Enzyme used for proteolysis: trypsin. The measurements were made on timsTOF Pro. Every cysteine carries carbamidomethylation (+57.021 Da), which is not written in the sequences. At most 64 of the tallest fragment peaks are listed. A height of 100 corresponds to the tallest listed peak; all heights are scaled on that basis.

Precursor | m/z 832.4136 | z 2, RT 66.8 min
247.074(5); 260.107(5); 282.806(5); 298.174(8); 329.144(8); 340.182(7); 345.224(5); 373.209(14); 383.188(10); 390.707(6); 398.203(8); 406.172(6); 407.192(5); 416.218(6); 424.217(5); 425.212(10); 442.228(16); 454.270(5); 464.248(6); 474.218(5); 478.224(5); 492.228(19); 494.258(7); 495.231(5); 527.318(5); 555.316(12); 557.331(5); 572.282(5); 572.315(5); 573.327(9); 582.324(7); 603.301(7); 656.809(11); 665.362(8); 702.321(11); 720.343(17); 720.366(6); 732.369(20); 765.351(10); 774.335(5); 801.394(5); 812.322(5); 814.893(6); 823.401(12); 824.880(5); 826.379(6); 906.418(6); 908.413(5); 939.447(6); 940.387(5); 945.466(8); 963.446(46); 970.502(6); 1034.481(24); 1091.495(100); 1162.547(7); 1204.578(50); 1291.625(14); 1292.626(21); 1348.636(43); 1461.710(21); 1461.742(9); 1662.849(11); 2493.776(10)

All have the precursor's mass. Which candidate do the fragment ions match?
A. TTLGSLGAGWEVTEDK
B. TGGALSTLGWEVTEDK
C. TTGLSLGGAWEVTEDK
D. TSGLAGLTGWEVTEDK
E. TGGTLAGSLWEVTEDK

A, peptide TTLGSLGAGWEVTEDK.

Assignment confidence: high
Identified fragments:
298.17,b3-H2O
373.21,b4
442.23,b5-H2O
474.22,y4-H2O
492.23,y4
555.32,b6-H2O
573.33,b6
702.32,y6-H2O
720.34,y6
823.40,prec-H2O 2+
906.42,y7
963.45,y8
1034.48,y9
1091.50,y10
1204.58,y11
1291.63,y12
1292.63,y12 isotope
1348.64,y13
1461.71,y14